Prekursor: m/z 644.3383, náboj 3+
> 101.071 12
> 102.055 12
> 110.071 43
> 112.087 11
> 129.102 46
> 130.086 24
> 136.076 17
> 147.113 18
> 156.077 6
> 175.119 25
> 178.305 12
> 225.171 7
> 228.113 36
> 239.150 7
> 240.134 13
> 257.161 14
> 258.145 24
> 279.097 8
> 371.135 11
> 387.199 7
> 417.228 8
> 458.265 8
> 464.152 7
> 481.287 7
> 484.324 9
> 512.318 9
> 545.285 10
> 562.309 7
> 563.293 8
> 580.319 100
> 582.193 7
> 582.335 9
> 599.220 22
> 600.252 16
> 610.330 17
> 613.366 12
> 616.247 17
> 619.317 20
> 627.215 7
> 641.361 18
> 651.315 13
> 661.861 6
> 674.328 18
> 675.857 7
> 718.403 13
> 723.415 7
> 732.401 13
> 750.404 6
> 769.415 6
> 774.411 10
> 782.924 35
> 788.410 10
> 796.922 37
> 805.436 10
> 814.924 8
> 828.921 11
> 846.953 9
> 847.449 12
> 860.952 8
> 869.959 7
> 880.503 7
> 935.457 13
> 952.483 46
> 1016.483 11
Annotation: 147.113 y1 | 458.265 y7^2 | 417.228 b3 | 545.285 b4 | 674.328 b5 | 1016.483 b8 | 651.315 b10^2 | 828.921 b13^2 | 129.102 y1-H2O | 130.086 y1-NH3 | 257.161 y2-H2O | 258.145 y2-NH3 | 481.287 b4-CH4SO | 610.330 b5-CH4SO | 723.415 b6-CH4SO | 952.483 b8-CH4SO | 101.071 Imm-Q | 102.055 Imm-E | 112.087 Imm-R-NH3
Candidate sequences:
1) RLM[Oxidation]QELNDERLLEQK (99%)
Modifications: oxidation on M3
Chemical formula: C80H139N25O28S
Mass error: -0.6 ppm
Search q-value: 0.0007
Precursor neutral mass: 1929.993 Da
Residues whose order the peaks leave open: R1-M3, L6-D8, E9-R10, L11-E13

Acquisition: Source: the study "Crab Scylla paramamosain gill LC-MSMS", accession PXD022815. Sampled organism(s): Scylla paramamosain. The peptides result from digestion with trypsin. Measured on Orbitrap Fusion Lumos (HCD).